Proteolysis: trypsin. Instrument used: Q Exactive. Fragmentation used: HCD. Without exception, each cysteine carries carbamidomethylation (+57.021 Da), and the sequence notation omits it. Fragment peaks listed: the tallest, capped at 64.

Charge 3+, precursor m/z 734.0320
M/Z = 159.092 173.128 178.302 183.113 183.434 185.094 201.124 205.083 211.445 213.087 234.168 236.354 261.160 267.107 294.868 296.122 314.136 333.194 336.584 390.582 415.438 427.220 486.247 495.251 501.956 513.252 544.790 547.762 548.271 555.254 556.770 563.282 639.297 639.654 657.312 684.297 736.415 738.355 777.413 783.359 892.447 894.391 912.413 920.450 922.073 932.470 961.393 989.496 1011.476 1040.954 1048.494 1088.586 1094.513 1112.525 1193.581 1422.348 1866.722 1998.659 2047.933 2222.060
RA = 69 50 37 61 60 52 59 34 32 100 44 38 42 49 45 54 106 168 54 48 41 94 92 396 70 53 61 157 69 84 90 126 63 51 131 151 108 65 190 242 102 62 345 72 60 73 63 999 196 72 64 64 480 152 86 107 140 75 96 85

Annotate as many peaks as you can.
159.09 -> imm W | 173.13 -> VT-28 internal | 183.11 -> VT-18 internal | 185.09 -> PD-28 internal | 201.12 -> VT internal | 213.09 -> PD internal | 267.11 -> HE internal | 314.14 -> PDT internal | 333.19 -> y2 | 427.22 -> PDTI internal | 486.25 -> y8-18(2+) | 495.25 -> y8(2+) | 544.79 -> y9(2+) | 547.76 -> b11-18(2+) | 555.25 -> b6 | 556.77 -> b11(2+) | 563.28 -> y4 | 657.31 -> PDTITE internal | 684.30 -> b7 | 777.41 -> y6 | 783.36 -> b8 | 892.45 -> y7 | 894.39 -> b9-18 | 912.41 -> b9 | 932.47 -> y16-18(2+) | 989.50 -> y8 | 1011.48 -> b10 | 1048.49 -> y19-17(2+) | 1094.51 -> b11-18 | 1112.53 -> b11 | 1193.58 -> b12-18

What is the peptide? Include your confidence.
- SSSGVHEVEVTVPDTITEWK (high)

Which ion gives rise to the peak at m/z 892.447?
For m/z 892.447, the assignment is y7: the last 7 residues (DTITEWK), charge 1+.

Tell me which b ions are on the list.
b6, b7, b8, b9, b10 and b11.

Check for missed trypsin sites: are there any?
Missed cleavages: none.

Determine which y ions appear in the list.
y2, y4, y6, y7, y8 and y9.